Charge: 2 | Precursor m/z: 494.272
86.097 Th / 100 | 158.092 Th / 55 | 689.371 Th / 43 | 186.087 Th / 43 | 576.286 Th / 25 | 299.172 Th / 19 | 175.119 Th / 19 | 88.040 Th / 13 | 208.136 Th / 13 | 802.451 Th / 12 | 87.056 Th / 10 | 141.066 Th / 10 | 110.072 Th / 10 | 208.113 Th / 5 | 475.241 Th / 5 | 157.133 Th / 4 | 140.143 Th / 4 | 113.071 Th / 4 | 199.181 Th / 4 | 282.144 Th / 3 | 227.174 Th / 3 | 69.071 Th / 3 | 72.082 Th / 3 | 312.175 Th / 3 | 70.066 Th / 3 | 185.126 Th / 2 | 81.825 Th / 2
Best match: NAILTYHR 99%
PTMs: none; Chemical formula: C44H70N14O12; Monoisotopic mass: 986.5298 Da; Cleavages seen: 6 of 7; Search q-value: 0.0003; Neutral mass: 986.529 Da; Residues the ladder does not order: N1-A2
What each peak is:
m/z 86.097: imm. L/I
m/z 158.092: a2
m/z 689.371: y5
m/z 186.087: b2
m/z 576.286: y4
m/z 299.172: b3
m/z 175.119: y1
m/z 802.451: y6
m/z 87.056: a1
m/z 110.072: imm. H
m/z 475.241: y3
m/z 157.133: int. AI-CO
m/z 199.181: int. IL-CO
m/z 282.144: b3-NH3
m/z 227.174: int. IL
m/z 312.175: y2
m/z 185.126: int. AI

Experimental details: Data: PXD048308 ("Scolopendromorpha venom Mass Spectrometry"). The sample: organism: Hemiscolopendra marginata; material: whole venom; extract: tryptic digest with spiked E. coli protein standards. The digesting enzyme was trypsin. Instrument of acquisition: Q Exactive HF.